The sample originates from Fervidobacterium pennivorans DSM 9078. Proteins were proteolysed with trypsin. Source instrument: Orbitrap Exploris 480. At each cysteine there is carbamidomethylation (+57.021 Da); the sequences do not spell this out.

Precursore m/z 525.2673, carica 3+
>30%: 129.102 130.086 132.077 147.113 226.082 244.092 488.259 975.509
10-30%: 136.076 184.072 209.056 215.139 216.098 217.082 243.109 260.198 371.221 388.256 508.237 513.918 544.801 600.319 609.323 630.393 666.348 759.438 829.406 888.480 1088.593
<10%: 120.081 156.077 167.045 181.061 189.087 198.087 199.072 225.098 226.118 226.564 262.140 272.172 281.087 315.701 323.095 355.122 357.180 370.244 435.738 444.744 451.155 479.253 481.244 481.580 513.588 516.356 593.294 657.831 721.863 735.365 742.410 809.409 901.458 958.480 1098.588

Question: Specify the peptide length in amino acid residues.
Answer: Residues: 13.

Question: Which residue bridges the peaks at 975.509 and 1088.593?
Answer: The spacing comes out at 113.084. That corresponds to leucine or isoleucine (L/I), residue mass 113.084.

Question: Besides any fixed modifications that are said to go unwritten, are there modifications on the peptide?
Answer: No modifications to list.

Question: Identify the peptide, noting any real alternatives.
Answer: NQNELSEENKQLK [0.99]

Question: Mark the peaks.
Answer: 147.113 y1, 260.198 y2, 388.256 y3, 516.356 y4, 630.393 y5, 315.701 y5^2, 759.438 y6, 888.480 y7, 444.744 y7^2, 975.509 y8, 488.259 y8^2, 1088.593 y9, 544.801 y9^2, 609.323 y10^2, 666.348 y11^2, 243.109 b2, 129.102 y1-18, 130.086 y1-17, 370.244 y3-18, 742.410 y6-17, 371.221 y6-18^2, 435.738 y7-18^2, 958.480 y8-17, 479.253 y8-18^2, 600.319 y10-18^2, 657.831 y11-17^2, 721.863 y12-17^2, 225.098 b2-18, 226.082 b2-17, 189.087 internal SE-28, 199.072 internal SE-18, 216.098 internal NE-28, 217.082 internal SE, 244.092 internal NE, 357.180 internal NEL